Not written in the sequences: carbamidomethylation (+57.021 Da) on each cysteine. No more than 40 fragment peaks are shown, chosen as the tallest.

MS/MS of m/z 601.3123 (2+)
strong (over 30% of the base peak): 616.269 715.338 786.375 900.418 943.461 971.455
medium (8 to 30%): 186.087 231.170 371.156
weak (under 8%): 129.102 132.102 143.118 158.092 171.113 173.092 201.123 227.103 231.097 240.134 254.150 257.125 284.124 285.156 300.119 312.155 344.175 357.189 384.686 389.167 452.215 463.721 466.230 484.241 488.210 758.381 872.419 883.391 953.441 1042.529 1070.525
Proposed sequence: RAEGSDVANAVL (0.99)
PTMs: none
Molecular formula: C49H84N16O19
Theoretical neutral mass: 1200.6099 Da
Precursor mass error: +0.2 ppm
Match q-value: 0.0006
Taxon: Caenorhabditis elegans
Observed mass: 1200.610 Da
Peptide ends: one end was not made by the enzyme
Order not fixed by the main ion series: R1-E3, G4-D6
What each peak is: 132.102 (y1), 143.118 (internal VA-CO), 158.092 (internal AN-CO), 171.113 (internal VA), 186.087 (internal AN), 231.170 (y2), 257.125 (internal ANA), 285.156 (internal VAN), 357.189 (b3), 384.686 (b8-H2O++), 616.269 (b6), 715.338 (b7), 758.381 (a8), 786.375 (b8), 872.419 (a9), 883.391 (b9-NH3), 900.418 (b9), 943.461 (a10), 953.441 (b10-H2O), 971.455 (b10), 1042.529 (a11), 1070.525 (b11)

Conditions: Species: Caenorhabditis elegans. Enzymatic digestion was performed using chymotrypsin.